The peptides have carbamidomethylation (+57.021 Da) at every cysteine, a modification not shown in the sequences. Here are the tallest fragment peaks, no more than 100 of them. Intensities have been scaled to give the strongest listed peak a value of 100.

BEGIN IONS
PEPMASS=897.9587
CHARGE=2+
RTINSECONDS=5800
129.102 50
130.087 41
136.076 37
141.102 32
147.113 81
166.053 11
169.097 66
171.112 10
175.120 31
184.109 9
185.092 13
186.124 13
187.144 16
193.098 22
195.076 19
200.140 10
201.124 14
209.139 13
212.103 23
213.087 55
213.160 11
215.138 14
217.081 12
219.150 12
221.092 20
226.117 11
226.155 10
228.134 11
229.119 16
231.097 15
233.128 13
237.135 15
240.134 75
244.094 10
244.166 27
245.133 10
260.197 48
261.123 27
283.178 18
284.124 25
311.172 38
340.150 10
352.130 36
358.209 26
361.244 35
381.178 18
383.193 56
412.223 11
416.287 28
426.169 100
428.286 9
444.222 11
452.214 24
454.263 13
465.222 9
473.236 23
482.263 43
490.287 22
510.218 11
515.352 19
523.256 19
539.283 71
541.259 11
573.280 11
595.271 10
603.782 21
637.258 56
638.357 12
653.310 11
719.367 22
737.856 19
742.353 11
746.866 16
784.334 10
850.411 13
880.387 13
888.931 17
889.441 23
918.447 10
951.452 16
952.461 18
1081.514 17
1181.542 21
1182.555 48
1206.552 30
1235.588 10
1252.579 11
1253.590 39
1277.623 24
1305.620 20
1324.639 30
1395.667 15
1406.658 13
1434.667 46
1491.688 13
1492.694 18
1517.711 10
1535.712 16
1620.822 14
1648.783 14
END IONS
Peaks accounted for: 147.11 -> y1, 260.20 -> y2, 361.24 -> y3, 490.29 -> y4, 221.09 -> b2, 352.13 -> b3, 465.22 -> b4, 1206.55 -> b10, 603.78 -> b10++, 1305.62 -> b11, 653.31 -> b11++, 1434.67 -> b12, 1535.71 -> b13, 1648.78 -> b14, 129.10 -> y1-H2O, 130.09 -> y1-NH3, 595.27 -> b10-NH3++, 1517.71 -> b13-H2O, 193.10 -> a2, 1277.62 -> a11, 889.44 -> parent-NH3++, 136.08 -> imm(Y)
Peptide: GYMLLDRENNVETLK
Match probability: 0.99
Modified residues: none; Molecular formula: C77H127N21O26S; Monoisotopic mass: 1793.8982 Da; Precursor mass error: +2.6 ppm; Bond coverage: 8 of 14; Protein: Fatty acid synthase (fasn-1, P91871); Observed mass: 1793.903 Da; Order not fixed by the main ion series: G1-Y2, L5-N10

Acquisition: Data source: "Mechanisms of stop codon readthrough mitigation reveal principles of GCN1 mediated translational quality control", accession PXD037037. Species listed for the study: Caenorhabditis elegans and Homo sapiens. Digestion of the proteins employed trypsin. MS/MS on Q Exactive HF, fragmentation by HCD.